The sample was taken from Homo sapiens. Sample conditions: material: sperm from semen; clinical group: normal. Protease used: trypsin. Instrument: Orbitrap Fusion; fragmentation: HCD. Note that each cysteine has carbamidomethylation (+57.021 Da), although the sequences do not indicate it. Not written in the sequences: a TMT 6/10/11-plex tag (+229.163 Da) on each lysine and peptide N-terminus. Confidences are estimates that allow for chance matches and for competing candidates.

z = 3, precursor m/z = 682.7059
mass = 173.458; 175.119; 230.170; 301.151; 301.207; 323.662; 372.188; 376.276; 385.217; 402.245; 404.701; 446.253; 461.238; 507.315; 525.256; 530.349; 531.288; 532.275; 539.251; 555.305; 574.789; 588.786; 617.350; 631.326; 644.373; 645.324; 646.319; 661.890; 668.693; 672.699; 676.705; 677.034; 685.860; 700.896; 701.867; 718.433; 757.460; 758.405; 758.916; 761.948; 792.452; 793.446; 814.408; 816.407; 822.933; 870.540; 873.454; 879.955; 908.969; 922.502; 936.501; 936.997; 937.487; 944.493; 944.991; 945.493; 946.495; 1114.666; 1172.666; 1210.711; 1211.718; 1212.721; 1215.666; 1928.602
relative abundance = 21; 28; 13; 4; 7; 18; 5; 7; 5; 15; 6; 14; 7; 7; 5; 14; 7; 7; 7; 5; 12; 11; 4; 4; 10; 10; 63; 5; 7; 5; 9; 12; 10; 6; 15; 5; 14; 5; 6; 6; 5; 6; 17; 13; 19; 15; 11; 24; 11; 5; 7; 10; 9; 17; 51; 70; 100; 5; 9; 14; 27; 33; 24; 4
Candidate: not identified